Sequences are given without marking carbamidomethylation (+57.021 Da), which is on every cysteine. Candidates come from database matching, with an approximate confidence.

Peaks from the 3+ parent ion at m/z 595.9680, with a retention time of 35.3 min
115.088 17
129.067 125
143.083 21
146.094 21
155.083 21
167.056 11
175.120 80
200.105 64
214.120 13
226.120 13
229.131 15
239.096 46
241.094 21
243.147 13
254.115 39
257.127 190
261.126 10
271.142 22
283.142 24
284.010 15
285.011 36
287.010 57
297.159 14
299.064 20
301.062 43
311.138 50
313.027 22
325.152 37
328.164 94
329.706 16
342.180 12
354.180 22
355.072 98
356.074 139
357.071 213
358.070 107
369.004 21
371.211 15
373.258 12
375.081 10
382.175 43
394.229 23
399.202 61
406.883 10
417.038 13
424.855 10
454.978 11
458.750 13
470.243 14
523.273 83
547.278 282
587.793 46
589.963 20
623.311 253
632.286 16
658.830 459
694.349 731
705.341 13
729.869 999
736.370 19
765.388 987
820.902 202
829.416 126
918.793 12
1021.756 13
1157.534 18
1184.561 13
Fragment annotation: y1 +R = 175.12, y3 +VV = 373.26, y5^2 +RE = 329.71, y6^2 +E = 394.23, y7^2 +E = 458.75, y8^2 +E = 523.27, y9^2 +E = 587.79, y10^2 +A = 623.31, y11^2 +A = 658.83, y12^2 +A = 694.35, y13^2 +A = 729.87, y14^2 +A = 765.39, y15^2 +Q = 829.42, b2 +GA = 129.07, b3 +Q = 257.13, b4 +A = 328.16, b5 +A = 399.20, b6 +A = 470.24, y15-NH3^2 = 820.90, b4-NH3 = 311.14, b5-NH3 = 382.18, a3 = 229.13, prec-H2O^3 = 589.96, internal-AA-CO = 115.09, internal-AA = 143.08, internal-AQ = 200.11, internal-AAA = 214.12, internal-AQA = 271.14, internal-AQAA = 342.18
Possible sequences:
  GAQAAAAAEEEEREVVR: confident, 99%
Modifications: none
Elemental formula: C72H120N24O29
Intensity explained: 76%
Organism: Homo sapiens

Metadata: The sample material stems from Homo sapiens. MS2 fragmentation method: HCD.